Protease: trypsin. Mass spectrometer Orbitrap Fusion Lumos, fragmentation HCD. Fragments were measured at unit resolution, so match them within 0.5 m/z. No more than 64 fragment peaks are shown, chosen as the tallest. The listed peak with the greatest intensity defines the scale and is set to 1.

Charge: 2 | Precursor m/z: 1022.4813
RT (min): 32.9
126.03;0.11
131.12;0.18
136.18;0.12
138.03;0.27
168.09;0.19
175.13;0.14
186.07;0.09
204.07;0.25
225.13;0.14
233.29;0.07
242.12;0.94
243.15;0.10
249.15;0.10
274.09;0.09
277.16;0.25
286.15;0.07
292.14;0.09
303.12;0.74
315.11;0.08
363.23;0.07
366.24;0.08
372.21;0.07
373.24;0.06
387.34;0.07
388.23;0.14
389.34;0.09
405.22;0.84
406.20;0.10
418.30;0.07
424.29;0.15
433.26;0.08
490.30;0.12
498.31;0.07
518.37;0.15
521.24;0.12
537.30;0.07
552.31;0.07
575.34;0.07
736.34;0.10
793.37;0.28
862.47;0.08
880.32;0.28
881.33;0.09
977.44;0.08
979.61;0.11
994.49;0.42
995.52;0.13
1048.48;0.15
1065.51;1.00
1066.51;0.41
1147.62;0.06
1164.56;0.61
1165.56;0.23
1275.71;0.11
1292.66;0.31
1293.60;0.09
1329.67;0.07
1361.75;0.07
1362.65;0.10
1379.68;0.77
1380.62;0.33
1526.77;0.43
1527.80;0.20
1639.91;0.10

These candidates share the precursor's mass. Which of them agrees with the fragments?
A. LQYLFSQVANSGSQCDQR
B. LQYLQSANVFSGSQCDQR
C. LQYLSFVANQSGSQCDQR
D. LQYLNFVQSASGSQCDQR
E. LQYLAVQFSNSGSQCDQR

A fits best. Matching b and y ions: 18 for A, 13 for B, 14 for C, 13 for D and 14 for E.

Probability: 0.99
Labelled peaks: 136.18: Imm-Y | 175.13: y1 | 225.13: b2-NH3 | 242.12: b2 | 286.15: y2-NH3 | 303.12: y2 | 387.34: b3-H2O | 388.23: b3-NH3 | 405.22: b3 | 406.20: b3 isotope | 418.30: y3 | 490.30: a4 | 518.37: b4 | 521.24: y4 | 736.34: y6 | 793.37: y7 | 862.47: b7-H2O or y8-H2O | 880.32: y8 | 881.33: y8 isotope | 977.44: y9-NH3 | 979.61: b8 | 994.49: y9 | 995.52: y9 isotope | 1048.48: y10-NH3 | 1065.51: y10 | 1066.51: y10 isotope | 1164.56: y11 | 1165.56: y11 isotope | 1292.66: y12 | 1293.60: y12 isotope | 1361.75: y13-H2O | 1362.65: y13-NH3 | 1379.68: y13 | 1380.62: y13 isotope | 1526.77: y14 | 1527.80: y14 isotope | 1639.91: y15